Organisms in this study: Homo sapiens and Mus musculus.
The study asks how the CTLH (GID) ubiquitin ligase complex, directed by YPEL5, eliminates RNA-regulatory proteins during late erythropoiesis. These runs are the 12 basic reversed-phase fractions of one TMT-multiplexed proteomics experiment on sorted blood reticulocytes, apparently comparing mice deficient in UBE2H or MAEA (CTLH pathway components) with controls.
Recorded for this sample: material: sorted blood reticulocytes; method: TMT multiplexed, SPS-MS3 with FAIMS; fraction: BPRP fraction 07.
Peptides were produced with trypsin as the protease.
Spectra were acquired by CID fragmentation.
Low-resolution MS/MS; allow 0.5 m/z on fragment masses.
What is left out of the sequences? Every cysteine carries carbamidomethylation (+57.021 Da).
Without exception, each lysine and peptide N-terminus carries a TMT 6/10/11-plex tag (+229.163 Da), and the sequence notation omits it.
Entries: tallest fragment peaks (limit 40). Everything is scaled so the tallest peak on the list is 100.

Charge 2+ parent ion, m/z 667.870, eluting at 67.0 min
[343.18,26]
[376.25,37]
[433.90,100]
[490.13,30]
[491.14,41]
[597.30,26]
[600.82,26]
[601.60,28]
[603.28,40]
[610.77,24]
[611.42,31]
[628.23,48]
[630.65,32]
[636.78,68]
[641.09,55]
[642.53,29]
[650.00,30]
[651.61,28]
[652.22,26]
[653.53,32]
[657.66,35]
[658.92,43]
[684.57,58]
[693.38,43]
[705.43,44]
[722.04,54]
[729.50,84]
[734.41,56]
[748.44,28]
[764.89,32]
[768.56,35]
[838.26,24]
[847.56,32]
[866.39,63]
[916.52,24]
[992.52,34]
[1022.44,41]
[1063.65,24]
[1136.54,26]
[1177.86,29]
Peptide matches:
1. LEEFPAFPR (0.90)
Mods: only the fixed ones | Matched intensity: 19% | Bond coverage: 6 of 8 | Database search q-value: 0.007
Identified fragments:
490.13,y4
734.41,y6
992.52,y8
343.18,b1
601.60,b3
748.44,b4
916.52,b6
1063.65,b7
658.92,precursor-H2O++